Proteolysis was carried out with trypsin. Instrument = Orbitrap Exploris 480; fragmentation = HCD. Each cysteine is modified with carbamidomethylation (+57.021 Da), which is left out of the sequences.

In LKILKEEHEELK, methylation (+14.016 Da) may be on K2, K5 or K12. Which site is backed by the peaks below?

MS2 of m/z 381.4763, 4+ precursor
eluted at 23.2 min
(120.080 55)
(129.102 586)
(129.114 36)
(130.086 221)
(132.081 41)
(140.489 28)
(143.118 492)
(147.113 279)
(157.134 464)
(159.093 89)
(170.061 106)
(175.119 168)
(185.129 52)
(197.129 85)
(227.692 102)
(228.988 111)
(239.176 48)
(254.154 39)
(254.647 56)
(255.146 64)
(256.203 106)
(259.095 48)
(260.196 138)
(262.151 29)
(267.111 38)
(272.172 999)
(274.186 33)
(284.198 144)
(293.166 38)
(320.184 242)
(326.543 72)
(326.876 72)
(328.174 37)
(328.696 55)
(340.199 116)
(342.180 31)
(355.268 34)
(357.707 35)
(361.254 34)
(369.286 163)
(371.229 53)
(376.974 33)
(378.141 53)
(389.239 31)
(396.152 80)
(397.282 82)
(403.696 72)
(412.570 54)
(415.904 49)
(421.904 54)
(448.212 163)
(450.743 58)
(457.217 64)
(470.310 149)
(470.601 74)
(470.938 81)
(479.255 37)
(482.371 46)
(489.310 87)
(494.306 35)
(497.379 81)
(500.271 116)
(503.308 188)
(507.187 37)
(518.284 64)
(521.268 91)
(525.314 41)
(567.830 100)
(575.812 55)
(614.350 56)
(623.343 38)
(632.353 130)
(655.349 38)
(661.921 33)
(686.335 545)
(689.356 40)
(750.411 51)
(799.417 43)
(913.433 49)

What is seen for b_2 at 256.203, b_3 at 369.286 and y_8 2+ at 521.268 fits K2 and does not fit K5. Fits K2, not K12: y_1 at 147.113, b_3 at 369.286 and b_8 2+ at 503.308. Site: K2. Peptide: LK(me)ILKEEHEELK.

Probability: 90%
Ion assignments: [(147.11, "y_1 +K"), (260.20, "y_2 +L"), (389.24, "y_3 +E"), (518.28, "y_4 +E"), (655.35, "y_5 +H"), (328.17, "y_5 2+"), (913.43, "y_7 +EE"), (457.22, "y_7 2+"), (521.27, "y_8 2+ +K"), (470.60, "y_11 3+ +K(me)IL"), (256.20, "b_2 +LK(me)"), (369.29, "b_3 +I"), (482.37, "b_4 +L"), (503.31, "b_8 2+"), (567.83, "b_9 2+ +E"), (632.35, "b_10 2+ +E"), (421.90, "b_10 3+"), (129.10, "y_1-H2O"), (130.09, "y_1-NH3"), (371.23, "y_3-H2O"), (500.27, "y_4-H2O"), (448.21, "y_7-H2O 2+"), (239.18, "b_2-NH3"), (361.25, "b_6-H2O 2+"), (494.31, "b_8-H2O 2+"), (623.34, "b_10-H2O 2+"), (376.97, "precursor-H2O 4+"), (355.27, "ILK internal"), (378.14, "EEH-H2O internal"), (396.15, "EEH internal"), (497.38, "K(me)ILK internal"), (470.94, "y_11 3+ iso1")]